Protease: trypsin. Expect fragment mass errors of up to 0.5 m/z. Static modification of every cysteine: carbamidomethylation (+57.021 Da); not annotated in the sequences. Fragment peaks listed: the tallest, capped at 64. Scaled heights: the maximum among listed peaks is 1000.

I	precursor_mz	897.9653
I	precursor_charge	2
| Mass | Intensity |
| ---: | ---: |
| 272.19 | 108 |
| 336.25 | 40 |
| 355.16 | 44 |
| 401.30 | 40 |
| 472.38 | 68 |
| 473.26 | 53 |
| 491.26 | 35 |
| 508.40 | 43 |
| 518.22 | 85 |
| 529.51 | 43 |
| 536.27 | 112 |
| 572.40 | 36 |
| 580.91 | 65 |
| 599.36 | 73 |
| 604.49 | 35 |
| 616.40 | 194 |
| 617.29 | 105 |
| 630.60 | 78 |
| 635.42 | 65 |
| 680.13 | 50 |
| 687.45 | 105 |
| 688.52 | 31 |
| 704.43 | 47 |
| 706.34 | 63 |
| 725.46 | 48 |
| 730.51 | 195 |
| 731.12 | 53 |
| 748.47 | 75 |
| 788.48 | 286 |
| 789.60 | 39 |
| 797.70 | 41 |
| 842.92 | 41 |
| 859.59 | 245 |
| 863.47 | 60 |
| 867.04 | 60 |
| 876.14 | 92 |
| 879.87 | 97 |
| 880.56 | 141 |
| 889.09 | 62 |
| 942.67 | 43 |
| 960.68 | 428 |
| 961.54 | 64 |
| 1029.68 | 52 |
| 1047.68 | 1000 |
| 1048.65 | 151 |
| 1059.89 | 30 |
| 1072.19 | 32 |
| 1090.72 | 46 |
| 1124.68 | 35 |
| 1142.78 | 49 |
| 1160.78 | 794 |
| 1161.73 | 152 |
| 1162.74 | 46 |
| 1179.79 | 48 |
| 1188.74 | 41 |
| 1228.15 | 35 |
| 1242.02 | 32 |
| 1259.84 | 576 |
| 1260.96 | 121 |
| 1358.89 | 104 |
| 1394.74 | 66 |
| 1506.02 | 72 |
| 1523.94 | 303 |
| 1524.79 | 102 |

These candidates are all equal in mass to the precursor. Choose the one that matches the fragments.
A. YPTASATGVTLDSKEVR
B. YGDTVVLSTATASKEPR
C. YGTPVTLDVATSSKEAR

Answer: B
The number of matched b and y ions is 0 for A, 23 for B and 2 for C.

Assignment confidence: confident
Peak identities:
y10: 1047.68
y11: 1160.78
y12: 1259.84
y9: 960.68
b15: 1523.94
y7: 788.48
y8: 859.59
b7-H2O: 730.51
y5: 616.40
y10 isotope: 1048.65
y12 isotope: 1260.96
b5: 536.27
y2: 272.19
y6: 687.45
y13: 1358.89
b15 isotope: 1524.79
b5-H2O: 518.22
y12 2+: 630.60
b7: 748.47
y5-NH3: 599.36
b14: 1394.74
y11 2+: 580.91
b6: 635.42
y9 isotope: 961.54
p-H2O 2+: 889.09
y10-H2O: 1029.68
y13 2+: 680.13
y11-H2O: 1142.78
b12: 1179.79
b11-H2O: 1090.72
a5: 508.40
y4: 529.51
y9-H2O: 942.67
y3: 401.30
b3: 336.25
y7 isotope: 789.60
y6 isotope: 688.52